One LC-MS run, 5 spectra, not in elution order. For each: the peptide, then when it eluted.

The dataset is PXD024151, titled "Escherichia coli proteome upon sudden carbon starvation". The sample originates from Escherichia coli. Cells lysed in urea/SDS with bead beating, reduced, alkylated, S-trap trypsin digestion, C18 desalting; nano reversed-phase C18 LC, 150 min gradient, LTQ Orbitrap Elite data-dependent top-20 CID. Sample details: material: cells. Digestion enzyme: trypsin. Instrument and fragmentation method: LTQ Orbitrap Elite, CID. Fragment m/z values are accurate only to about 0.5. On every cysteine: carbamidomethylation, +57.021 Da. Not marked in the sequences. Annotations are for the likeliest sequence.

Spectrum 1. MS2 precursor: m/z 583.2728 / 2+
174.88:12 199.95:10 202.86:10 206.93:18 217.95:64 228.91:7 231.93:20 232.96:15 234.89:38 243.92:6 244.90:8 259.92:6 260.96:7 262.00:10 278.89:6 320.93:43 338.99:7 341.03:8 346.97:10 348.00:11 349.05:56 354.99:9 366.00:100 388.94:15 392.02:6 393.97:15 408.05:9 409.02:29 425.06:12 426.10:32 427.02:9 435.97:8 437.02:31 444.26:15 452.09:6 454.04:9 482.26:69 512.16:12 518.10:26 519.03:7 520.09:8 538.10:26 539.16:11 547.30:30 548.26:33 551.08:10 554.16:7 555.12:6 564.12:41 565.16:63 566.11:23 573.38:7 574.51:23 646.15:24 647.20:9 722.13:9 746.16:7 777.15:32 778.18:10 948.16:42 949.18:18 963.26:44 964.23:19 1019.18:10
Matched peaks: {"y2": 217.95, "y3": 346.97, "y5": 518.10, "y6": 646.15, "y7": 777.15, "y9": 963.26, "y9(2+)": 482.26, "b2": 202.86, "b3": 259.92, "b4": 388.94, "b5": 520.09, "b9": 948.16, "b10": 1019.18, "y2-18": 199.95, "a2": 174.88, "a3": 231.93, "y5 isotope": 519.03, "y6 isotope": 647.20, "y7 isotope": 778.18, "b9 isotope": 949.18, "y9 isotope": 964.23}
Match: AMGEMKNGEAK
P(correct): 99%
Elution time: 11.6 minutes

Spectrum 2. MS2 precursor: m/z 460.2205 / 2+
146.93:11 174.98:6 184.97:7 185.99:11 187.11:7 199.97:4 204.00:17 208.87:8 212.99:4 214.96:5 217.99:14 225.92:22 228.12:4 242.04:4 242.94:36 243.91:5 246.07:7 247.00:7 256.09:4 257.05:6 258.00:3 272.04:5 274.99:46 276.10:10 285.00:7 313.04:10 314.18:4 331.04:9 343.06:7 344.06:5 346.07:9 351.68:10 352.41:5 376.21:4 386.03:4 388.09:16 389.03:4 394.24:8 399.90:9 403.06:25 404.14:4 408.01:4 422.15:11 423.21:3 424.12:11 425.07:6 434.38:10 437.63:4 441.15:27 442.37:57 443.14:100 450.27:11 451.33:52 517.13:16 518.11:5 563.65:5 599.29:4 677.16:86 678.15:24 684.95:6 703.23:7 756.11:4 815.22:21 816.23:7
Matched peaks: {"y1": 146.93, "y2": 217.99, "y3": 331.04, "y4": 388.09, "y5": 517.13, "y6": 677.16, "b2": 242.94, "y2-18": 199.97, "y3-18": 313.04, "y7-18(2+)": 394.24, "b2-17": 225.92, "b3-17": 386.03, "b7-17": 756.11, "a2": 214.96, "b3 or y7(2+)": 403.06, "prec-18(2+)": 451.33, "y4 isotope": 389.03, "y5 isotope": 518.11, "y6 isotope": 678.15}
Match: NQCEGLAK
P(correct): 99%
Elution time: 13.4 minutes

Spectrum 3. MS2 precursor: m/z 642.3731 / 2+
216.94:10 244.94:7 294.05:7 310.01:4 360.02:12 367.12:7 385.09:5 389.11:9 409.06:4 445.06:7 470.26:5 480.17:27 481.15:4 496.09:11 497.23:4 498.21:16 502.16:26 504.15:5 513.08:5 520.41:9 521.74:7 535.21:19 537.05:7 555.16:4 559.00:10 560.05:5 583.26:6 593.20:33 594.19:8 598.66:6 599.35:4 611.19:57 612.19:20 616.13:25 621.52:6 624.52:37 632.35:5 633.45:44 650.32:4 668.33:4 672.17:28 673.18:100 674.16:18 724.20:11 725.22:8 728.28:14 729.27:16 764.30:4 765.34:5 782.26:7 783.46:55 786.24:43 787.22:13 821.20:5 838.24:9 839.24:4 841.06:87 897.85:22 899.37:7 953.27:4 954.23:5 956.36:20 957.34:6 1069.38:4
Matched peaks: {"y5": 502.16, "y6": 616.13, "y7": 673.18, "y8": 786.24, "y9": 899.37, "y10": 956.36, "y11": 1069.38, "y11(2+)": 535.21, "b4": 385.09, "b5": 498.21, "b6": 611.19, "b7": 668.33, "b8": 782.26, "b3-18": 310.01, "b4-18": 367.12, "b5-18": 480.17, "b6-18": 593.20, "b7-18": 650.32, "b8-18": 764.30, "b8-17": 765.34, "a5": 470.26, "a6": 583.26, "prec-18(2+)": 633.45, "b6-18 isotope": 594.19, "b6 isotope": 612.19, "y7 isotope": 674.16, "y8 isotope": 787.22, "y10 isotope": 957.34}
Match: LTIGLIGNPNSGK
P(correct): 99%
Elution time: 91.2 minutes

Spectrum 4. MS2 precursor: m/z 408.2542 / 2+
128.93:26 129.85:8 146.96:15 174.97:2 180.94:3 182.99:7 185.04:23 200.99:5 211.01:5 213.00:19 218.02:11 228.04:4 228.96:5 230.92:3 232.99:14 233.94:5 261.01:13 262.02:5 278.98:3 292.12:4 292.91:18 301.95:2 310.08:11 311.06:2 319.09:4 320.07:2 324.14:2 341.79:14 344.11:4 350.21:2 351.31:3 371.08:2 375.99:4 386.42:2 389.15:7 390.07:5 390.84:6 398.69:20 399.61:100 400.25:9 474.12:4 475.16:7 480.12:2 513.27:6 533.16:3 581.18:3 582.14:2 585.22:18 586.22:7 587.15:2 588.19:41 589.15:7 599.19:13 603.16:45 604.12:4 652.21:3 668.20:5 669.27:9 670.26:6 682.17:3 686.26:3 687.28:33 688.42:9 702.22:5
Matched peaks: {"y1": 146.96, "y2": 262.02, "y3": 375.99, "y4": 475.16, "y5": 588.19, "y6": 687.28, "b2": 228.04, "b6": 669.27, "y1-18": 128.93, "b2-17": 211.01, "b3-17": 324.14, "b6-17": 652.21, "prec-18(2+)": 399.61, "y5 isotope": 589.15, "y6 isotope": 688.42}
Match: KVLVNDK
P(correct): 99%
Elution time: 9.6 minutes

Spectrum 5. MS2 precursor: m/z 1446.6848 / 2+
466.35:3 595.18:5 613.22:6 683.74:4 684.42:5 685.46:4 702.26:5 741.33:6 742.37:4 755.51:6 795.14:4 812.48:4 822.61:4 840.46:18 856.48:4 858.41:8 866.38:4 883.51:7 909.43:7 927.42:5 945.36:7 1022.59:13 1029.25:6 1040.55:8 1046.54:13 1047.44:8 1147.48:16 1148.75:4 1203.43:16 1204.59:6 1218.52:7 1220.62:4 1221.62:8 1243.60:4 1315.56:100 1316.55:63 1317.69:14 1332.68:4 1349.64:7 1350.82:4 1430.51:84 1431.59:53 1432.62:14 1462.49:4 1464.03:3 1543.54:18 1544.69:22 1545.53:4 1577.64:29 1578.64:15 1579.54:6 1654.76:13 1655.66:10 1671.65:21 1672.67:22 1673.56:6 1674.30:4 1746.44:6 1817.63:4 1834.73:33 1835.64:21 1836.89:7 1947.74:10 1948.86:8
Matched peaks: {"y8": 883.51, "y9": 1046.54, "y10": 1147.48, "y11": 1218.52, "y12": 1315.56, "y13": 1430.51, "y14": 1543.54, "y15": 1671.65, "y16": 1834.73, "y17": 1947.74, "b7": 702.26, "b9": 858.41, "b10": 945.36, "b12": 1221.62, "b13": 1349.64, "b14": 1462.49, "b15": 1577.64, "y8-17": 866.38, "y15-17": 1654.76, "y16-17": 1817.63, "y23-18(2+)": 1243.60, "b6-18": 613.22, "b8-18": 741.33, "b10-18": 927.42, "b12-18": 1203.43, "y9 isotope": 1047.44, "b12-18 isotope": 1204.59, "y12 isotope": 1316.55, "b13 isotope": 1350.82, "y13 isotope": 1431.59, "b15 isotope": 1578.64, "y15-17 isotope": 1655.66, "y15 isotope": 1672.67, "y16 isotope": 1835.64, "y17 isotope": 1948.86}
Match: EGSDIEAGVSLYQIDPATYQATYDSAK
P(correct): 99%
Elution time: 128.0 minutes